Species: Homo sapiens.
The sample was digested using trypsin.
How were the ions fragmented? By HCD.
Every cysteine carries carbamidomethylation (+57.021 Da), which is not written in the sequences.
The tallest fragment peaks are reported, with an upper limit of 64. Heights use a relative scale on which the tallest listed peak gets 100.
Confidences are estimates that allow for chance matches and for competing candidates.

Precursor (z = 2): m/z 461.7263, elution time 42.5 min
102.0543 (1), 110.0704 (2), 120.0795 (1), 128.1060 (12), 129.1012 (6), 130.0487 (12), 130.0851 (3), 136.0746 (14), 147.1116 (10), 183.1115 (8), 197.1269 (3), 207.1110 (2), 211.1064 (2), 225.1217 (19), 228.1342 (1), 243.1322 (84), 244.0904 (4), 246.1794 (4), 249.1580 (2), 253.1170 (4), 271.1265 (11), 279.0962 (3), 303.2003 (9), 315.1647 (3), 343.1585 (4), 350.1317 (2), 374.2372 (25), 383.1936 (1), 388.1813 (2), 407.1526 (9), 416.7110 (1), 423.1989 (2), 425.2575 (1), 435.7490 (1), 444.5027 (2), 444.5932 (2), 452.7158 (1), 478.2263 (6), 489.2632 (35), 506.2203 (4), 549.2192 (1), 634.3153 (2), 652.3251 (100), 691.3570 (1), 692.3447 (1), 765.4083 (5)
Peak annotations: 147.1116 (y1 +K), 246.1794 (y2 +V), 303.2003 (y3 +G), 374.2372 (y4 +A), 489.2632 (y5 +D), 652.3251 (y6 +Y), 765.4083 (y7 +L), 271.1265 (b2 +(+42.01)-DL), 549.2192 (b4 +YD), 129.1012 (y1-H2O), 130.0851 (y1-NH3), 634.3153 (y6-H2O), 253.1170 (b2-H2O), 130.0487 (a1), 243.1322 (a2), 452.7158 (p-H2O^2), 228.1342 (int AGV), 244.0904 (int DAG), 279.0962 (int YD), 343.1585 (int DAGV), 350.1317 (int YDA), 407.1526 (int YDAG), 136.0746 (immonium Y)
Interpretation: (+42.01)-DLYDAGVK
Confidence in the match: 99%
Mods: acetylation on the N-terminus
Elemental formula: C41H63N9O15
Precursor error: -6.8 ppm
Intensity explained: 82%
Order not fixed by the main ion series: none